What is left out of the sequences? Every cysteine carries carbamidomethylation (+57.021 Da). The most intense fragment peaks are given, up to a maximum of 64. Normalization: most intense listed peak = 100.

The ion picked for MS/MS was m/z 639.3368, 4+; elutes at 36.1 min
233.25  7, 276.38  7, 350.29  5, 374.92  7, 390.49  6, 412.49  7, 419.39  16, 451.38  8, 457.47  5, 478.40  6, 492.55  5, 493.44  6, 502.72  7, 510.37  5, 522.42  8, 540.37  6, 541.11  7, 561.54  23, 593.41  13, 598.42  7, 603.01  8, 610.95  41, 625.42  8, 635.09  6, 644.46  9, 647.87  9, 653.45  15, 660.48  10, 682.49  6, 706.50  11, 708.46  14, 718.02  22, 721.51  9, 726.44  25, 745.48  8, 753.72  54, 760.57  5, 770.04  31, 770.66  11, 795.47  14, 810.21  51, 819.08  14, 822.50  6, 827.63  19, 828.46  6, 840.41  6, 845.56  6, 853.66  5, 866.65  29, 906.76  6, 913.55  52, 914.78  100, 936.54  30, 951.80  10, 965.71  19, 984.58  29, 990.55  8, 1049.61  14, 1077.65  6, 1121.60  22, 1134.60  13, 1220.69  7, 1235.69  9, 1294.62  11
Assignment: unidentified

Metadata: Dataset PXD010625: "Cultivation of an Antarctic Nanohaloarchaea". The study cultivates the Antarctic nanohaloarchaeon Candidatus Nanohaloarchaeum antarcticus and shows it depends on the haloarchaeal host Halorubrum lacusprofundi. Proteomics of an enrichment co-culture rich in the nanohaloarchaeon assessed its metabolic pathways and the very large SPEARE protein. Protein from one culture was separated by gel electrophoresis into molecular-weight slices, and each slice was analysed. Sample details: run type: fraction series; organism: Candidatus Nanohaloarchaeum antarcticus with Halorubrum lacusprofundi (enrichment co-culture); material: cells (whole cell protein extract); extract: SDS-PAGE gel slice, in-gel trypsin digest; fraction: gel slice 52-95 kDa. Proteins were cut into peptides with trypsin. Instrument used: Orbitrap Fusion Lumos. Fragment tolerance: 0.5 m/z.